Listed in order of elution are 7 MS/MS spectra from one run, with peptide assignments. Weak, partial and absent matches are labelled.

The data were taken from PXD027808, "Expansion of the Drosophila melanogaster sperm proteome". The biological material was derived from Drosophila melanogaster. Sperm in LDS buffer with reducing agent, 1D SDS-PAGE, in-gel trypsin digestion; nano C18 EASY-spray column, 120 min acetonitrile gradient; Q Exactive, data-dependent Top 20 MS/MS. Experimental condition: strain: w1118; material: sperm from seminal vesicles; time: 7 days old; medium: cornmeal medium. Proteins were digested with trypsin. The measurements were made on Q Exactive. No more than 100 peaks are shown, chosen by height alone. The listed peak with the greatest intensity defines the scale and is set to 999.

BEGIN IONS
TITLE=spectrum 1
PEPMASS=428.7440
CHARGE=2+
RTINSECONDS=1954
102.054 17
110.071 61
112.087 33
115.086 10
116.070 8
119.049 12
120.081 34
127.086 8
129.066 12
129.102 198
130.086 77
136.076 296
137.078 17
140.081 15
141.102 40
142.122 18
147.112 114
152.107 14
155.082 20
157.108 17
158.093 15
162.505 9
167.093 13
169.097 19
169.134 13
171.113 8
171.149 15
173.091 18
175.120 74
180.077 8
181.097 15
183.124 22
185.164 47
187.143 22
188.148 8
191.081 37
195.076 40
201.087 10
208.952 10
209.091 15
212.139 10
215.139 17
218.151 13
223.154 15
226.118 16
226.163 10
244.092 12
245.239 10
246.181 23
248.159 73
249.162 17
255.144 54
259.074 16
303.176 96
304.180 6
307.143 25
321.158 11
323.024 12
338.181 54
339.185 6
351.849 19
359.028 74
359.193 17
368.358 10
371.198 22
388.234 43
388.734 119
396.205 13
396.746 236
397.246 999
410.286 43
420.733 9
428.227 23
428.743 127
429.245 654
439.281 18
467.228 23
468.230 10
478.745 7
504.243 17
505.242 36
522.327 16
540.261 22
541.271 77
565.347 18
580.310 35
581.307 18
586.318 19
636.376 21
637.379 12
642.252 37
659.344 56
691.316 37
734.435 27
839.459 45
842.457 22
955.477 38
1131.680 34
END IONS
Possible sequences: no peptide assigned

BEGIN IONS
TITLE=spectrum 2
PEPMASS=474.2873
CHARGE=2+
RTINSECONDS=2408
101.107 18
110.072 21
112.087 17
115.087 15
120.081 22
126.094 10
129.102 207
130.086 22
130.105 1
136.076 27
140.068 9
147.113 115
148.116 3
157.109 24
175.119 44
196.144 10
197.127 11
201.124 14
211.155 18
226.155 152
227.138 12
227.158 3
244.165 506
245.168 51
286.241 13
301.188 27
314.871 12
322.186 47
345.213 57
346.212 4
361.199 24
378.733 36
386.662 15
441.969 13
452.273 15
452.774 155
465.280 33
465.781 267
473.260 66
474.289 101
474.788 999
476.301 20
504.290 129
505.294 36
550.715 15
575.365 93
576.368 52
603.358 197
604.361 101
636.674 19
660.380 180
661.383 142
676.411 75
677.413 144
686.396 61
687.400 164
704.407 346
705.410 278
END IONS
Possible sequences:
  RVTFVTPK - more likely than not
Fragment annotation: 147.113 = y1; 244.165 = y2; 345.213 = y3; 504.290 = b4; 603.358 = b5; 704.407 = b6; 129.102 = y1-H2O; 130.086 = y1-NH3; 226.155 = y2-H2O; 227.138 = y2-NH3; 686.396 = b6-H2O; 476.301 = a4; 575.365 = a5; 676.411 = a6; 465.280 = prec-H2O^2+; 474.289 = prec^2+; 201.124 = internal VT; 101.107 = immonium K; 112.087 = immonium R-NH3; 120.081 = immonium F; 130.105 = y1-H2O isotope; 148.116 = y1 isotope; 227.158 = y2-H2O isotope; 245.168 = y2 isotope; 505.294 = b4 isotope; 576.368 = a5 isotope; 604.361 = b5 isotope; 705.410 = b6 isotope

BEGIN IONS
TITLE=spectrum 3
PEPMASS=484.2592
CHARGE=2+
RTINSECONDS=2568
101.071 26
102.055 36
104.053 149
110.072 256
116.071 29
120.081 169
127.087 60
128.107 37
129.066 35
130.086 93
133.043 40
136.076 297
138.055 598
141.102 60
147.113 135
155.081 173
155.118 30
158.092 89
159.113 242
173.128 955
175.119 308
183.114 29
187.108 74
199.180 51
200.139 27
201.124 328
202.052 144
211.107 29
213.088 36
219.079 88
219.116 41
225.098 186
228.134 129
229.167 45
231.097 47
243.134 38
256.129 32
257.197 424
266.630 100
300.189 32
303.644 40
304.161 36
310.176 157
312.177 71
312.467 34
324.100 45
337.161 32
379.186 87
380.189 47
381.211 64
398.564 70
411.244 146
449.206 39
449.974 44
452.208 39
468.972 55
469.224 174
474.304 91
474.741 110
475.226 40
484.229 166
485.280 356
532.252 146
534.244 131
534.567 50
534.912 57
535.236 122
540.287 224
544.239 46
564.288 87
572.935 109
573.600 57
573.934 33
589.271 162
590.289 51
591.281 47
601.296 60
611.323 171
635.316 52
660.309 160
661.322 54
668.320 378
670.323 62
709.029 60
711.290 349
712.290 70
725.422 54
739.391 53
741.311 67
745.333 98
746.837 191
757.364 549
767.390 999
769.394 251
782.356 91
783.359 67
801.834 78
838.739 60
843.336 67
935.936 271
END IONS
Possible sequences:
  SIVSEAAYK - about even
Fragment annotation: 147.113 = y1; 310.176 = y2; 381.211 = y3; 668.320 = y6; 767.390 = y7; 201.124 = b2; 300.189 = b3; 130.086 = y1-NH3; 183.114 = b2-H2O; 173.128 = a2; 102.055 = immonium E; 136.076 = immonium Y
Probably co-isolated: AM(+15.99)VQGSHYC(+57.02)KPAGPMER/4 at m/z 484.47, with 175.119 = y1; 219.079 = b2; 304.161 = y2; 532.252 = y4; 589.271 = y5; 660.309 = y6; 757.364 = y7

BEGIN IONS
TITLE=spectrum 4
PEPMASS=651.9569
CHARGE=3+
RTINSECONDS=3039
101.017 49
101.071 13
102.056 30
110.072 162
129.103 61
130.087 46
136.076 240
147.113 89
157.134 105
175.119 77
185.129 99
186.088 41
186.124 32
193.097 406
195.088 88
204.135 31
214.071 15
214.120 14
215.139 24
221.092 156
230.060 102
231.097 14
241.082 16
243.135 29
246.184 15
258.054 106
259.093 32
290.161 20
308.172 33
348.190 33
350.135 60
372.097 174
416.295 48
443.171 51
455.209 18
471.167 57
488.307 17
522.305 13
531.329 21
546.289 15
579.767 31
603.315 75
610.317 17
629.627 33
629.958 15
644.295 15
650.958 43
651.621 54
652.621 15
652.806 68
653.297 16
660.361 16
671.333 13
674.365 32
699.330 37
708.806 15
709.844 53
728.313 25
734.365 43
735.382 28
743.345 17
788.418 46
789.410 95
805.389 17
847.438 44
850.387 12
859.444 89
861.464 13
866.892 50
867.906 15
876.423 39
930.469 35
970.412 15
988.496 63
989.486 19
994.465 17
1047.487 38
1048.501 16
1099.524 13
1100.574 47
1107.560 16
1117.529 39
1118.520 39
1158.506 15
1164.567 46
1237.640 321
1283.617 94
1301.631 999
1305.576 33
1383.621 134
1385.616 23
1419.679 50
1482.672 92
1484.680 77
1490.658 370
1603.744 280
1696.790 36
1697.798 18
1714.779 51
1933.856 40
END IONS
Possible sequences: not identified
Part of the spectrum fits: HGLM(+15.99)LMGPTGSGK/2 at m/z 651.33, with 147.113 = y1; 195.088 = b2; 204.135 = y2; 308.172 = b3; 348.190 = y4; 455.209 = b4; 546.289 = y6; 699.330 = b6; 847.438 = y9; 994.465 = y10; 1107.560 = y11; 1164.567 = y12

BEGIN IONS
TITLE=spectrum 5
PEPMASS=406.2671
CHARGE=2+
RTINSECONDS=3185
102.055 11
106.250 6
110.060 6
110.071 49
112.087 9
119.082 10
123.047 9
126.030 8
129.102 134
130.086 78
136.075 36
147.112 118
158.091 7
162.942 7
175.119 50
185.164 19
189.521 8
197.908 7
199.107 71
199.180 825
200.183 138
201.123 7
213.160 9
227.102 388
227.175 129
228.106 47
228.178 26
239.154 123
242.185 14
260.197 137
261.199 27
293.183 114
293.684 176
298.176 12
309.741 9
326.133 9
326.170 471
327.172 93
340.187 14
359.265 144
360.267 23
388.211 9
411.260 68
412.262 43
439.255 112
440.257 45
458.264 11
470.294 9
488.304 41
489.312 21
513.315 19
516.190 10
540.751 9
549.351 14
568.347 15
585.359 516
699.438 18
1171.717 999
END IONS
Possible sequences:
  IIPEVLK - highly likely
Cleavages seen: 5 of 6
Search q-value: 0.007
Fragment annotation: 147.112 = y1; 260.197 = y2; 359.265 = y3; 488.304 = y4; 585.359 = y5; 293.183 = y5^2+; 227.175 = b2; 129.102 = y1-H2O; 130.086 = y1-NH3; 242.185 = y2-H2O; 470.294 = y4-H2O; 199.180 = a2; 185.164 = internal VL-CO; 199.107 = internal PE-CO; 213.160 = internal VL; 227.102 = internal PE; 326.170 = internal PEV; 340.187 = internal IPE; 439.255 = internal IPEV; 102.055 = immonium E; 200.183 = a2 isotope; 228.106 = internal PE isotope; 228.178 = b2 isotope; 261.199 = y2 isotope; 327.172 = internal PEV isotope; 360.267 = y3 isotope; 440.257 = internal IPEV isotope; 489.312 = y4 isotope

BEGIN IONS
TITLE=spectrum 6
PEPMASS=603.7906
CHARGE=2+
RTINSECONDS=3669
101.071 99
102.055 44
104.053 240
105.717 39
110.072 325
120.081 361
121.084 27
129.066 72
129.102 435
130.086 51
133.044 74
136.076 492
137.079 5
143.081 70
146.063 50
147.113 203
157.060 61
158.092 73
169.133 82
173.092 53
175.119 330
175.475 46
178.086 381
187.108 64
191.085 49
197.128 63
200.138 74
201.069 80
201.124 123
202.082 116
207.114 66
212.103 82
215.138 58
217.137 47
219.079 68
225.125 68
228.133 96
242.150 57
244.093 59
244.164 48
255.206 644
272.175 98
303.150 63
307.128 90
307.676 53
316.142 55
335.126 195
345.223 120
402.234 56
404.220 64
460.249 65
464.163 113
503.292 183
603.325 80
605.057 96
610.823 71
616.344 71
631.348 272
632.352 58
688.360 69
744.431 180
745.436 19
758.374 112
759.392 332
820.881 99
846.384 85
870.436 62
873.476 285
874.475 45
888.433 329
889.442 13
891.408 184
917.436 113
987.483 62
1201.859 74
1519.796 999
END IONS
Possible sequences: no peptide assigned

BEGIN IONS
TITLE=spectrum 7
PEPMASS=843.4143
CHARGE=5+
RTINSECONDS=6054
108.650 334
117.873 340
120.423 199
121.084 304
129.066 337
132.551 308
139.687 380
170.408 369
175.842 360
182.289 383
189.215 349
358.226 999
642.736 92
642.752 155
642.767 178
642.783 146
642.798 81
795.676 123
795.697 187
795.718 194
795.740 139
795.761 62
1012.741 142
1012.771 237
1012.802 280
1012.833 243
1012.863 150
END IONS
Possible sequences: no confident match